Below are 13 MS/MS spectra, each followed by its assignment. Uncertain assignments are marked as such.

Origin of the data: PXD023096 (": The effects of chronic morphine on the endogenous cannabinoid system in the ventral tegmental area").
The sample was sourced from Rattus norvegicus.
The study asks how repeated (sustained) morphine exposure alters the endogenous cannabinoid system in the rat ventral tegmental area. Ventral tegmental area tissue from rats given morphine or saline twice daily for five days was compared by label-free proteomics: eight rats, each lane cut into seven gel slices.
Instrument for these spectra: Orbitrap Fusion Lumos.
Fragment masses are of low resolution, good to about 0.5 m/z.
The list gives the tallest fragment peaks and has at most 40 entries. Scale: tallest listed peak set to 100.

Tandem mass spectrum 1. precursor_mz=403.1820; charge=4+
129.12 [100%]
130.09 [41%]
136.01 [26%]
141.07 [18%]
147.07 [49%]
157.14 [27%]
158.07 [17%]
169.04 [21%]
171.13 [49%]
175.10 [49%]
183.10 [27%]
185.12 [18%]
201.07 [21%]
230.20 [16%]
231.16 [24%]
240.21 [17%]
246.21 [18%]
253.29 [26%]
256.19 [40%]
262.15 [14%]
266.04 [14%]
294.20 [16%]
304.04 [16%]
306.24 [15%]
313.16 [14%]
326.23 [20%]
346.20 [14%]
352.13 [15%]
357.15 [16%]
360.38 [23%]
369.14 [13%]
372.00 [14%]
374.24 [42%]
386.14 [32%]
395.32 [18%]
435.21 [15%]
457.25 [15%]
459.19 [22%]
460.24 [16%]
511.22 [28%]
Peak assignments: -
Likeliest peptide: unidentified
Neutral mass: 1608.699 Da

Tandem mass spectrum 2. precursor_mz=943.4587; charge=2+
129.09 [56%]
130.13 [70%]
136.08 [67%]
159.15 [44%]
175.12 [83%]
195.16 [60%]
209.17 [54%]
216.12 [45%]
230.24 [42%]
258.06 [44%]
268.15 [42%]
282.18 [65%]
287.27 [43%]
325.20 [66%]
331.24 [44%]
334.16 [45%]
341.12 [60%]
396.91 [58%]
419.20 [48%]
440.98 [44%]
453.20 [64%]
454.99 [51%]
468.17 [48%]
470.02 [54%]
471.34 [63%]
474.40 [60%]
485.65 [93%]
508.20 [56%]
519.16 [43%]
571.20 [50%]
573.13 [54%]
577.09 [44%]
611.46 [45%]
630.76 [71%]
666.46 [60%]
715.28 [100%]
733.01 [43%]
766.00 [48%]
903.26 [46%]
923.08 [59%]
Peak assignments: -
Likeliest peptide: no peptide assigned
Neutral mass: 1884.903 Da

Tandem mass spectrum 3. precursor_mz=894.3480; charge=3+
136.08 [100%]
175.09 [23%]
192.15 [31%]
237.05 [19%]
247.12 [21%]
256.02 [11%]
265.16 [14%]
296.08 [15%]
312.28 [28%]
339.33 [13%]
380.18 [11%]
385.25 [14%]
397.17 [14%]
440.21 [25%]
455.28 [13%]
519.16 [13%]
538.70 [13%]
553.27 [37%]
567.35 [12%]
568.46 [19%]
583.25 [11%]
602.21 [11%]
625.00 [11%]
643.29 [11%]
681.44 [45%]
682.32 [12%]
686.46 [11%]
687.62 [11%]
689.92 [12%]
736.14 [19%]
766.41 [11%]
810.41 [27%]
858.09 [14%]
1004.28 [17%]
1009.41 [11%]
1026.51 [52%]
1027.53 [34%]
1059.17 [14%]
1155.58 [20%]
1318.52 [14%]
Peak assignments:
y1: 175.09
y2: 312.28
y3: 440.21
y4: 553.27
y5: 681.44
y6: 810.41
y8: 1026.51
y9: 1155.58
y10: 1318.52
y16++: 1004.28
b2: 265.16
b3: 380.18
b10++: 625.00
y8-NH3: 1009.41
b2-H2O: 247.12
a2: 237.05
imm. Y: 136.08
y8 M+1: 1027.53
Likeliest peptide: YTDQS[Phospho]GEEEEDYESEEQIQHR, fairly high
Neutral mass: 2680.022 Da
Order taken from the database: Y1-T2, Q4-S5, G6-E10, S14-E15

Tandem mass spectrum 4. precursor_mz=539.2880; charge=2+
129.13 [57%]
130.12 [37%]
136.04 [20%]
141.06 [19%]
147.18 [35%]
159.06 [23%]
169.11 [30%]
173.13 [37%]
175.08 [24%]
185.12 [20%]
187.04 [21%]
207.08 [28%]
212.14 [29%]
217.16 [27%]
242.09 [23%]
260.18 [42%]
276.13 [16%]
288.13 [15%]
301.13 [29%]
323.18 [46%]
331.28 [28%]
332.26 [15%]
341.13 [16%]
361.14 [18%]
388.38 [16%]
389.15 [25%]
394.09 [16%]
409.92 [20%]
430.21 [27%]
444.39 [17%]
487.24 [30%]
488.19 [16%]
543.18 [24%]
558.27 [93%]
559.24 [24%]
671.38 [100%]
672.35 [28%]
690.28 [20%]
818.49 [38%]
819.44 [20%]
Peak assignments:
y1: 147.18
y2: 260.18
y3: 331.28
y4: 430.21
y5: 543.18
y6: 671.38
b6: 818.49
b6++: 409.92
y1-H2O: 129.13
y2-H2O: 242.09
b2-H2O: 389.15
y6 M+1: 672.35
b6 M+1: 819.44
Likeliest peptide: YY[Phospho]KLVALK, medium; else Y[Phospho]YKLVALK, very low
Neutral mass: 1076.561 Da

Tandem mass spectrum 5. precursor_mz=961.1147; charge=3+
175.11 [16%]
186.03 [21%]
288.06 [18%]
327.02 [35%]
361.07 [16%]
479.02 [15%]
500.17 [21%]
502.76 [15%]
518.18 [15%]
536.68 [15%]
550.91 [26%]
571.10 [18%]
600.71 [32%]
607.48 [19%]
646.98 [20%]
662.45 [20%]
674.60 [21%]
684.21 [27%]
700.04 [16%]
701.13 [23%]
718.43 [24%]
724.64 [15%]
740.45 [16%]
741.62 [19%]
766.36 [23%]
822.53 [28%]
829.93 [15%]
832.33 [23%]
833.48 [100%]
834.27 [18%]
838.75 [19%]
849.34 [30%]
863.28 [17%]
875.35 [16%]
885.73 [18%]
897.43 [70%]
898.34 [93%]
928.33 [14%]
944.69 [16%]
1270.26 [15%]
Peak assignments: -
Likeliest peptide: no reliable match
Neutral mass: 2880.322 Da

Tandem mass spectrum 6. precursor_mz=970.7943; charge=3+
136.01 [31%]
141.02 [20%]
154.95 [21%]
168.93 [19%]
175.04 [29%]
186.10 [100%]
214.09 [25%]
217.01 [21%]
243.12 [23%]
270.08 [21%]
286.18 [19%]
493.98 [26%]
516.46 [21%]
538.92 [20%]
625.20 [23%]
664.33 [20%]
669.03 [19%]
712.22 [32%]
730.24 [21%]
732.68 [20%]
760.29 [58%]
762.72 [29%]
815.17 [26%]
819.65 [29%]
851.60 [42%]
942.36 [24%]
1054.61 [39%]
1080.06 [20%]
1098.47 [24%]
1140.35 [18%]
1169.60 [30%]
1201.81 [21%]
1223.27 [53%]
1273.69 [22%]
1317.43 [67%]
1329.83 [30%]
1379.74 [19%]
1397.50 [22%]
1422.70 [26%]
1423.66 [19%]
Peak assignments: -
Likeliest peptide: no peptide assigned
Neutral mass: 2909.361 Da

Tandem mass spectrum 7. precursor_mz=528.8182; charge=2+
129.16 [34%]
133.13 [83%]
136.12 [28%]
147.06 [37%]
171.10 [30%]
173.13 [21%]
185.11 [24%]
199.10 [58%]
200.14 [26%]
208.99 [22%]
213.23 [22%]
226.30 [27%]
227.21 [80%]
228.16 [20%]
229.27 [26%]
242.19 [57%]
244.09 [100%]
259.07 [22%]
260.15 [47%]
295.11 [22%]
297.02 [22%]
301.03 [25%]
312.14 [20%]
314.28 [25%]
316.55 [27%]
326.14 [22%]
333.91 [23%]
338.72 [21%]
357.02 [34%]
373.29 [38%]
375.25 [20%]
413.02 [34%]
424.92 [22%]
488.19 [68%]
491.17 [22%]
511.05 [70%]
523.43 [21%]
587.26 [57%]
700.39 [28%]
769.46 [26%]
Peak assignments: -
Likeliest peptide: unknown
Neutral mass: 1055.622 Da

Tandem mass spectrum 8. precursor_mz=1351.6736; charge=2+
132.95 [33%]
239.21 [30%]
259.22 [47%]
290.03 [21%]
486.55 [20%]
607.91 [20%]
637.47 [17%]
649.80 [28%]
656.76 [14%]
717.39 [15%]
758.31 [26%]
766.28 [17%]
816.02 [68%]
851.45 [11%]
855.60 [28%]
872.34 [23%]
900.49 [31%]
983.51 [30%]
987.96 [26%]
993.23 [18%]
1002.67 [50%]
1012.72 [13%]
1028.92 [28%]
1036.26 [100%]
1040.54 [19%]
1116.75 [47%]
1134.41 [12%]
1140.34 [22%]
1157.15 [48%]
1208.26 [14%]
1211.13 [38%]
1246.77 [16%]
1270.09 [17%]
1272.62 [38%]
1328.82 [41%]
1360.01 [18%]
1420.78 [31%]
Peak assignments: -
Likeliest peptide: no reliable match
Neutral mass: 2701.333 Da

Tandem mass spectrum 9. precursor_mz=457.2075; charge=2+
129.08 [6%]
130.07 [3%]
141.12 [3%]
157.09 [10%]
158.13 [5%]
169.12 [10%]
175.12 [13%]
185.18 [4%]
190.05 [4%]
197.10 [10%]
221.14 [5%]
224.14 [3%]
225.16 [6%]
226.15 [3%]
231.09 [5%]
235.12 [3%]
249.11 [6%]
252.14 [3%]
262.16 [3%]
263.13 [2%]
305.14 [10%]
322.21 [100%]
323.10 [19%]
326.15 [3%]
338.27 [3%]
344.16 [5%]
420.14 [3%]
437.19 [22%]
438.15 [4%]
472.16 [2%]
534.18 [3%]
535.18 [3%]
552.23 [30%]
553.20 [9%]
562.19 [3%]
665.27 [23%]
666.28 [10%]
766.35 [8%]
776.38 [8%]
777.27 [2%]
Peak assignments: -
Likeliest peptide: unassigned
Neutral mass: 912.400 Da

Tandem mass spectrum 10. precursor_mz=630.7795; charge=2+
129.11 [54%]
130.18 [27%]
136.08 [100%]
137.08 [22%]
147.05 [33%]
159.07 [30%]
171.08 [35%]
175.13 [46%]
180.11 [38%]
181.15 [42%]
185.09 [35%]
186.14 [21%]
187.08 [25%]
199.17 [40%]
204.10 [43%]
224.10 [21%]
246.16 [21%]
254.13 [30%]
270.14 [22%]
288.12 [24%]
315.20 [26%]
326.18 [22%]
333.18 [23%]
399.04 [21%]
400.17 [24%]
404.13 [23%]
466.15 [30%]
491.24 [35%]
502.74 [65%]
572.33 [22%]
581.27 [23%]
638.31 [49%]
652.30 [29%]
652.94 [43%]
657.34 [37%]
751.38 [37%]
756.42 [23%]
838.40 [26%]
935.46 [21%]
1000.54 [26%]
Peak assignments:
y1: 147.05
y2: 204.10
y3: 333.18
y4: 404.13
y5: 491.24
y6: 638.31
y7: 751.38
y8: 838.40
y9: 935.46
b2: 159.07
b3: 326.18
y1-H2O: 129.11
y2-NH3: 187.08
y3-H2O: 315.20
y10-H3PO4++: 502.74
Likeliest peptide: ASS[Phospho]PSLFSAEGK, high
Neutral mass: 1259.544 Da
Order taken from the database: A1-S2

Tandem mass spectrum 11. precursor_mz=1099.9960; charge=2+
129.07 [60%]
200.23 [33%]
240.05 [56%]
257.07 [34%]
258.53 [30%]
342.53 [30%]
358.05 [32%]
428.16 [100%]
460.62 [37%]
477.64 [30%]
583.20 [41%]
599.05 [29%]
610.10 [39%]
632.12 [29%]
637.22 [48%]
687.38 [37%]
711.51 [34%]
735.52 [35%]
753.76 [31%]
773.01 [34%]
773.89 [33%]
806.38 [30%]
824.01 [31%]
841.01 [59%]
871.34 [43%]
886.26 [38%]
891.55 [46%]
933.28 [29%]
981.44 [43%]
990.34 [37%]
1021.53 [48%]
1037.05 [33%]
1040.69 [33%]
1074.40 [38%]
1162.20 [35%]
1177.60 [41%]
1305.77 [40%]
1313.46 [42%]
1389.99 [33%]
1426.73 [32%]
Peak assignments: -
Likeliest peptide: no confident match
Neutral mass: 2197.977 Da

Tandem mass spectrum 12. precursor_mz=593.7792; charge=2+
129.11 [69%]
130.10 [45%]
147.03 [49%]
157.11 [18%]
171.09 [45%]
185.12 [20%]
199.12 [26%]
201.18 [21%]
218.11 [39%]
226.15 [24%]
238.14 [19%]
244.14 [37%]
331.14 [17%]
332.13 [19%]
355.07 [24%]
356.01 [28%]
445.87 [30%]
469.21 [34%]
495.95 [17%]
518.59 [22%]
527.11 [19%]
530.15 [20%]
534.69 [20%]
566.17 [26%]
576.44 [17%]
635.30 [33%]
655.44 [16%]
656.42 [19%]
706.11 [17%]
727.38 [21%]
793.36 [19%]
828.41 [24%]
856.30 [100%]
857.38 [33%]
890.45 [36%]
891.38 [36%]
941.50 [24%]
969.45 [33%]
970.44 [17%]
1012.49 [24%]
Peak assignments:
y1: 147.03
y2: 244.14
y4: 469.21
y8: 891.38
b2: 199.12
y1-H2O: 129.11
y2-H2O: 226.15
y6-H3PO4: 635.30
y8-H3PO4: 793.36
y9-H3PO4: 890.45
y9-H3PO4++: 445.87
a2: 171.09
Likeliest peptide: PTPSAPS[Phospho]PQPK, medium; else PTPS[Phospho]APSPQPK, very low
Neutral mass: 1185.544 Da

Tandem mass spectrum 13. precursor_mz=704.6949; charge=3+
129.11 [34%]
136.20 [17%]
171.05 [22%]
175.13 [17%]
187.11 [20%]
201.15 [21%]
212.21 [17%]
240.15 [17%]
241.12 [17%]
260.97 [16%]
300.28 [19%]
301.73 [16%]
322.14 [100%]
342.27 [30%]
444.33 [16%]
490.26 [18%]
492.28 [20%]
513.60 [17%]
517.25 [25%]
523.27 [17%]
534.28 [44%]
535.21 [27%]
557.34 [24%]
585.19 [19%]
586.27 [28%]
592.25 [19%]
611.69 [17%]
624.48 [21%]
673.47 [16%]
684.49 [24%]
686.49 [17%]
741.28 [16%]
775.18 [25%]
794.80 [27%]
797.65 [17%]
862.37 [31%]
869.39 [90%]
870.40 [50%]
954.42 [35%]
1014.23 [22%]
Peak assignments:
y1: 175.13
y2: 322.14
y4: 534.28
y7: 775.18
y8: 862.37
y13++: 686.49
b5: 585.19
b9: 869.39
b10++: 492.28
a1: 129.11
y4-NH3 or y10-H3PO4++: 517.25
b6 or b15-H3PO4++: 684.49
b7 or b16-H3PO4++: 741.28
b9 M+1: 870.40
Likeliest peptide: RVICLVGAGIST[Phospho]SAGIPDFR, low; else RVICLVGAGIS[Phospho]TSAGIPDFR, low; else RVICLVGAGISTS[Phospho]AGIPDFR, very low
Neutral mass: 2111.063 Da